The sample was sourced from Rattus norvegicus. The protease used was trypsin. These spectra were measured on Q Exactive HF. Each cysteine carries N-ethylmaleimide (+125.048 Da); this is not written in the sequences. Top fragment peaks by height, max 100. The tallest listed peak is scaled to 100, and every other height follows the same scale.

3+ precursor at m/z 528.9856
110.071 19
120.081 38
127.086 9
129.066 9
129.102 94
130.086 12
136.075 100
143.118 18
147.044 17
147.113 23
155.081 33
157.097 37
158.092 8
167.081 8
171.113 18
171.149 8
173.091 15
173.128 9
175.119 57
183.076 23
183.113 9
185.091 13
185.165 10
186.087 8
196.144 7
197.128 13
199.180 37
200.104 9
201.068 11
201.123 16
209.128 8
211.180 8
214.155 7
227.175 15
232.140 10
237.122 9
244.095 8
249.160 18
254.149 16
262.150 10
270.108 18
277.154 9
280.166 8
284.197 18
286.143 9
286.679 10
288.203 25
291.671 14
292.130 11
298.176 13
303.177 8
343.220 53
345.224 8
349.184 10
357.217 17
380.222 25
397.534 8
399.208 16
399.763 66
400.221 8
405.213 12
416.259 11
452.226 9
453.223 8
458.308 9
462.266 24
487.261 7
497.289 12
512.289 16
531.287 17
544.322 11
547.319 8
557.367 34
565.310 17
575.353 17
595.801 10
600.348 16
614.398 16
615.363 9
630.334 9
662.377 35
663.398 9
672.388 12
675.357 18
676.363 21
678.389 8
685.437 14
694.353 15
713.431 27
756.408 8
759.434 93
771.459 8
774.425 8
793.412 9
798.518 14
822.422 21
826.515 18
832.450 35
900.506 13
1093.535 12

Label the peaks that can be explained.
175.119  y1+ +R
262.150  y2+ +S
349.184  y3+ +S
462.266  y4+ +I
575.353  y5+ +I
662.377  y6+ +S
759.434  y7+ +P
380.222  y7++
487.261  b4+
600.348  b5+ +L
713.431  b6+ +I
357.217  b6++
826.515  b7+ +L
158.092  y1-NH3+
291.671  b5-H2O++
497.289  b9-NH3++
685.437  a6+
798.518  a7+
280.166  internal LPS-H2O
298.176  internal LPS

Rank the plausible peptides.
SRDKLILPSIISSR (confidence 99%)
Probable second peptide in the scan: LLGVEGTTLR, 2+, precursor 529.81. Ions: b2+ 227.175, b3+ 284.197, y2+ 288.203, y5+ 547.319, y6+ 676.363, y8+ 832.450